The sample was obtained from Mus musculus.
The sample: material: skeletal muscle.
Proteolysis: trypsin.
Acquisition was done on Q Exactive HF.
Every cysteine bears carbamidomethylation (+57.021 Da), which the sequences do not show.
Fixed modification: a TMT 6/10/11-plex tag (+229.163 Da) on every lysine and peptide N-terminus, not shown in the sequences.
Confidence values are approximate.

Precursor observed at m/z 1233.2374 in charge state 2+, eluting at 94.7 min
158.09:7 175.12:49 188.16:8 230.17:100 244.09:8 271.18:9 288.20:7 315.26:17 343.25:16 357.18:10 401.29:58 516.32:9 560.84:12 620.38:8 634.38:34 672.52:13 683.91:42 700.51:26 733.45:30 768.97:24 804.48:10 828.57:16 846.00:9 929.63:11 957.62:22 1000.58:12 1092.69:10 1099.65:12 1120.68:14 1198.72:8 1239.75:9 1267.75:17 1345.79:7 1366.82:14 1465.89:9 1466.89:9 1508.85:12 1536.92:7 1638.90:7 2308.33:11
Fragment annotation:
158.09 y1-NH3
175.12 y1
230.17 intact tag
244.09 internal QD
271.18 y2-NH3
288.20 y2
315.26 a1
343.25 b1
357.18 internal LQD
401.29 y3
516.32 y4
672.52 a2
700.51 b2
733.45 b8 2+
768.97 b9 2+
804.48 b10 2+
828.57 b3
846.00 b11-H2O 2+
957.62 b4
1000.58 y9
1092.69 a5
1099.65 y10
1120.68 b5
1198.72 y11
1239.75 a6
1267.75 b6
1345.79 y12
1366.82 b7
1465.89 b8
1466.89 b8 isotope
1508.85 y13
1536.92 b9
Call: LKQEYFVVAATLQDIIR
Certainty: secure
Other candidates: none close
Molecular formula: C109[13C]8H191N25[15N]2O30; Calculated mass: 2464.4459 Da; Share of listed intensity explained: 81%; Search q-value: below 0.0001; Measured neutral mass: 2464.460 Da; Residues whose order the peaks leave open: T11-Q13